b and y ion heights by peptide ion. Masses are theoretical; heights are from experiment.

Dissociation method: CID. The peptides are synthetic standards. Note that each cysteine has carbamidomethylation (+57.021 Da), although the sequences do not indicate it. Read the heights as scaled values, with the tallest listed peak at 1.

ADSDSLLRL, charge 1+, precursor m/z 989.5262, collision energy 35
    803.462;1.00 = y7
    601.403;0.56 = y5
    858.432;0.08 = b8
    589.246;0.02 = b6
    702.330;0.01 = b7
    514.371;0.01 = y4
    716.430;0.01 = y6
    401.287;0.01 = y3
    918.489;0.01 = y8
    476.162;0.01 = b5
    389.130;0.01 = b4
    288.203;0.01 = y2

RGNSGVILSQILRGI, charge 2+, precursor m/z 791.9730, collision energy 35
    697.915;1.00 = b13++
    684.379;0.49 = b7
    1012.553;0.48 = b10
    1012.651;0.48 = y9
    726.426;0.34 = b14++
    1125.637;0.28 = b11
    571.295;0.26 = b6
    571.393;0.26 = y5
    1238.722;0.21 = b12
    899.567;0.15 = y8
    1426.838;0.15 = y14
    1255.773;0.14 = y12
    1168.741;0.12 = y11
    699.451;0.11 = y6
    442.751;0.11 = b9++
    685.412;0.11 = y13++
    797.463;0.10 = b8
    884.495;0.09 = b9
    399.235;0.07 = b8++
    563.322;0.07 = b11++
    328.173;0.07 = b3
    713.922;0.07 = y14++
    506.780;0.07 = b10++
    506.829;0.07 = y9++
    1369.816;0.06 = y13
    786.483;0.06 = y7
    1111.720;0.05 = y10
    458.309;0.04 = y4
    415.205;0.04 = b4
    345.224;0.04 = y3
    619.864;0.03 = b12++
    472.226;0.03 = b5
    556.364;0.02 = y10++
    342.693;0.02 = b7++
    628.390;0.01 = y12++
    393.745;0.01 = y7++

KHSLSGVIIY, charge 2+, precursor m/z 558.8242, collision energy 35
    468.287;1.00 = b9++
    822.483;0.34 = b8
    411.745;0.30 = b8++
    935.567;0.23 = b9
    295.165;0.12 = y2
    182.081;0.09 = y1
    709.399;0.08 = b7
    466.277;0.02 = b4
    355.203;0.02 = b7++
    408.249;0.02 = y3
    266.161;0.01 = b2
    851.487;0.01 = y8
    353.193;0.01 = b3
    651.371;0.01 = y6
    507.318;0.01 = y4
    764.455;0.01 = y7
    553.309;0.01 = b5
    494.777;0.01 = y9++
    988.546;0.01 = y9
    277.158;0.01 = b5++
    564.339;0.01 = y5
    305.669;0.01 = b6++

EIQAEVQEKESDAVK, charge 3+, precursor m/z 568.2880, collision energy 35
    666.836;1.00 = y12++
    631.317;0.54 = y11++
    730.865;0.32 = y13++
    517.262;0.31 = y9++
    519.277;0.08 = y5
    648.320;0.07 = y6
    905.457;0.04 = y8
    453.232;0.04 = y8++
    317.218;0.03 = y3
    243.134;0.03 = b2
    798.399;0.02 = b7
    388.711;0.02 = y7++
    776.415;0.02 = y7
    528.272;0.02 = b9++
    371.193;0.02 = b3
    670.341;0.02 = b6
    432.245;0.01 = y4
    442.230;0.01 = b4
    787.407;0.01 = y14++
    636.309;0.01 = b11++
    693.823;0.01 = b12++
    216.626;0.01 = y4++
    246.181;0.01 = y2
    592.793;0.01 = b10++
    571.272;0.01 = b5
    260.142;0.01 = y5++
    1033.516;0.01 = y9
    927.442;0.01 = b8
    1184.579;0.01 = b10
    1055.537;0.01 = b9
    159.113;0.01 = y3++

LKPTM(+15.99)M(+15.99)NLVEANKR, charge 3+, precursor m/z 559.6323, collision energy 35
    718.355;1.00 = y12++
    617.337;0.07 = y5
    242.186;0.06 = b2
    716.405;0.05 = y6
    488.294;0.02 = y4
    481.246;0.02 = b8++
    530.780;0.01 = b9++
    669.829;0.01 = y11++
    358.706;0.01 = y6++
    417.257;0.01 = y3
    961.485;0.01 = b8
    619.305;0.01 = y10++
    472.270;0.01 = y8++
    545.787;0.01 = y9++
    175.119;0.01 = y1
    848.400;0.01 = b7
    415.248;0.01 = y7++
    587.322;0.01 = b5
    630.820;0.01 = b11++
    782.403;0.01 = y13++
    303.214;0.01 = y2
    309.172;0.01 = y5++
    440.287;0.01 = b4
    209.132;0.01 = y3++
    734.358;0.01 = b6
    829.489;0.01 = y7
    943.532;0.01 = y8
    1060.553;0.01 = b9
    294.165;0.01 = b5++
    339.239;0.01 = b3
    220.647;0.01 = b4++
    1090.567;0.01 = y9
    1189.596;0.01 = b10
    1237.603;0.01 = y10

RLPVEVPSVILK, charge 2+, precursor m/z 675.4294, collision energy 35
    1090.662;1.00 = b10
    977.578;0.79 = b9
    1203.746;0.58 = b11
    694.425;0.51 = b6
    595.356;0.39 = b5
    656.434;0.33 = y6
    260.197;0.21 = y2
    755.503;0.16 = y7
    545.835;0.16 = b10++
    489.293;0.12 = b9++
    878.509;0.12 = b8
    373.281;0.10 = y3
    1080.666;0.10 = y10
    602.377;0.09 = b11++
    1193.750;0.09 = y11
    597.379;0.09 = y11++
    466.314;0.06 = b4
    439.758;0.05 = b8++
    559.381;0.05 = y5
    396.242;0.05 = b7++
    884.545;0.03 = y8
    540.837;0.03 = y10++
    347.716;0.03 = b6++
    270.192;0.02 = b2
    472.349;0.02 = y4
    791.477;0.02 = b7
    492.310;0.01 = y9++
    983.614;0.01 = y9
    367.245;0.01 = b3
    378.255;0.01 = y7++

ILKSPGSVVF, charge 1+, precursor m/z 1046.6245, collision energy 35
    605.329;1.00 = y6
    881.545;0.70 = b9
    782.477;0.45 = b8
    692.361;0.45 = y7
    820.456;0.29 = y8
    539.355;0.04 = b5
    442.302;0.04 = b4
    683.409;0.04 = b7
    933.540;0.03 = y9
    355.270;0.03 = b3
    596.377;0.01 = b6
    451.255;0.01 = y4
    364.223;0.01 = y3
    508.277;0.01 = y5

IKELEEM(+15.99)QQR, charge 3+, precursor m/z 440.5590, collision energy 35
    603.793;1.00 = y9++
    431.236;0.74 = y3
    354.161;0.38 = y5++
    539.745;0.33 = y8++
    242.186;0.32 = b2
    613.356;0.31 = b5
    303.178;0.31 = y2
    578.271;0.31 = y4
    484.313;0.27 = b4
    289.639;0.27 = y4++
    418.682;0.23 = y6++
    371.703;0.23 = b6++
    175.119;0.18 = y1
    742.398;0.15 = b6
    707.314;0.12 = y5
    509.250;0.10 = b8++
    573.279;0.10 = b9++
    475.224;0.09 = y7++
    307.181;0.08 = b5++
    889.434;0.03 = b7
    216.122;0.02 = y3++
    836.357;0.02 = y6
    1017.492;0.01 = b8
    445.220;0.01 = b7++
    152.092;0.01 = y2++
    1078.483;0.01 = y8

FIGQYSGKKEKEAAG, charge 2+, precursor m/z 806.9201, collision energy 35
    769.404;1.00 = b14++
    733.886;0.84 = b13++
    676.844;0.52 = y13++
    698.367;0.26 = b12++
    1004.537;0.21 = y10
    633.846;0.21 = b11++
    1167.600;0.18 = y11
    604.294;0.18 = y6
    732.389;0.16 = y7
    917.505;0.12 = y9
    1352.680;0.09 = y13
    1009.547;0.09 = b9
    609.303;0.08 = b5
    1138.589;0.07 = b10
    1266.684;0.07 = b11
    475.251;0.06 = y5
    881.452;0.06 = b8
    753.357;0.03 = b7
    860.484;0.03 = y8
    446.240;0.03 = b4
    584.304;0.03 = y11++
    261.160;0.02 = b2
    648.333;0.02 = y12++
    502.772;0.01 = y10++
    318.181;0.01 = b3
    1395.727;0.01 = b12
    1295.659;0.01 = y12
    347.156;0.01 = y4
    459.256;0.01 = y9++
    1466.764;0.01 = b13
    505.277;0.01 = b9++
    441.229;0.01 = b8++
    569.798;0.01 = b10++

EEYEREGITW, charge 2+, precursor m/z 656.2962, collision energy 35
    306.145;1.00 = y2
    1006.448;0.60 = b8
    554.251;0.47 = b9++
    1107.495;0.31 = b9
    205.097;0.27 = y1
    761.394;0.22 = y6
    1053.500;0.16 = y8
    527.254;0.14 = y8++
    890.437;0.13 = y7
    551.198;0.10 = b4
    605.293;0.09 = y5
    836.342;0.08 = b6
    476.250;0.07 = y4
    591.775;0.06 = y9++
    707.299;0.05 = b5
    259.092;0.05 = b2
    503.727;0.04 = b8++
    419.229;0.03 = y3
    893.364;0.03 = b7
    354.153;0.02 = b5++
    422.156;0.02 = b3
    447.185;0.02 = b7++
    381.201;0.01 = y6++
    1182.543;0.01 = y9

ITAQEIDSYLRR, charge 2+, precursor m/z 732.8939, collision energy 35
    694.399;1.00 = y5
    771.388;0.20 = b7
    625.828;0.13 = y10++
    676.352;0.13 = y11++
    1290.669;0.13 = b11
    543.277;0.09 = b5
    461.759;0.08 = y7++
    590.309;0.05 = y9++
    526.280;0.04 = y8++
    656.361;0.04 = b6
    809.426;0.04 = y6
    414.235;0.03 = b4
    922.510;0.03 = y7
    607.367;0.02 = y4
    444.304;0.02 = y3
    405.217;0.01 = y6++
    1021.484;0.01 = b9
    1051.553;0.01 = y8
    215.139;0.01 = b2
    286.176;0.01 = b3
    1250.649;0.01 = y10
    1134.568;0.01 = b10
    858.420;0.01 = b8
    331.220;0.01 = y2
    1179.612;0.01 = y9
    645.838;0.01 = b11++
    1351.696;0.01 = y11

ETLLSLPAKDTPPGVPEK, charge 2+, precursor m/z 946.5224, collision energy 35
    1235.663;1.00 = y12
    373.208;0.27 = y3
    824.451;0.27 = y8
    723.404;0.23 = y7
    1519.837;0.23 = b15
    1068.594;0.20 = b10
    1435.779;0.13 = y14
    1169.641;0.12 = b11
    1348.747;0.10 = y13
    825.472;0.07 = b8
    618.335;0.06 = y12++
    718.393;0.06 = y14++
    774.935;0.06 = y15++
    831.477;0.05 = y16++
    1067.573;0.04 = y10
    626.351;0.04 = y6
    1138.610;0.04 = y11
    939.478;0.03 = y9
    544.298;0.03 = b5
    657.382;0.03 = b6
    344.182;0.02 = b3
    873.470;0.02 = b17++
    674.877;0.02 = y13++
    472.277;0.02 = y4
    1548.863;0.01 = y15
    457.266;0.01 = b4
    529.298;0.01 = y5
    1266.694;0.01 = b12
    1745.932;0.01 = b17
    754.435;0.01 = b7
    1420.768;0.01 = b14
    276.155;0.01 = y2
    534.290;0.01 = y10++
    633.851;0.01 = b12++
    470.243;0.01 = y9++
    682.377;0.01 = b13++
    585.324;0.01 = b11++
    477.287;0.01 = b9++
    1616.889;0.01 = b16
    953.567;0.01 = b9
    1661.947;0.01 = y16

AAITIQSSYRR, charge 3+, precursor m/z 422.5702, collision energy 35
    562.315;1.00 = y9++
    505.773;0.61 = y8++
    455.249;0.12 = y7++
    398.707;0.06 = y6++
    597.833;0.06 = y10++
    598.356;0.06 = b6
    143.081;0.05 = b2
    256.166;0.03 = b3
    357.213;0.03 = b4
    581.315;0.02 = y4
    470.297;0.01 = b5
    685.388;0.01 = b7
    334.677;0.01 = y5++
    546.296;0.01 = b10++
    175.119;0.01 = y1
    291.161;0.01 = y4++
    247.645;0.01 = y3++

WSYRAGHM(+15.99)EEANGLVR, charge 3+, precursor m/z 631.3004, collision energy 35
    567.743;1.00 = b9++
    809.857;0.26 = b14++
    809.891;0.26 = y14++
    853.407;0.22 = y15++
    887.458;0.18 = y8
    858.401;0.17 = b7
    503.222;0.16 = b8++
    558.336;0.16 = y5
    593.283;0.14 = b4
    758.416;0.14 = y7
    586.280;0.13 = y10++
    859.391;0.11 = b15++
    614.791;0.10 = y11++
    429.704;0.10 = b7++
    517.750;0.08 = y9++
    650.309;0.07 = y12++
    728.360;0.07 = y13++
    444.233;0.06 = y8++
    444.293;0.06 = y4
    753.315;0.06 = b13++
    667.783;0.05 = b11++
    1034.494;0.05 = y9
    721.342;0.05 = b6
    724.804;0.05 = b12++
    361.174;0.04 = b6++
    274.119;0.03 = b2
    274.187;0.03 = y2
    315.190;0.02 = y6++
    387.271;0.02 = y3
    1134.479;0.02 = b9
    664.320;0.02 = b5
    297.145;0.01 = b4++
    1005.436;0.01 = b8
    629.373;0.01 = y6
    632.264;0.01 = b10++
    1171.552;0.01 = y10
    175.119;0.01 = y1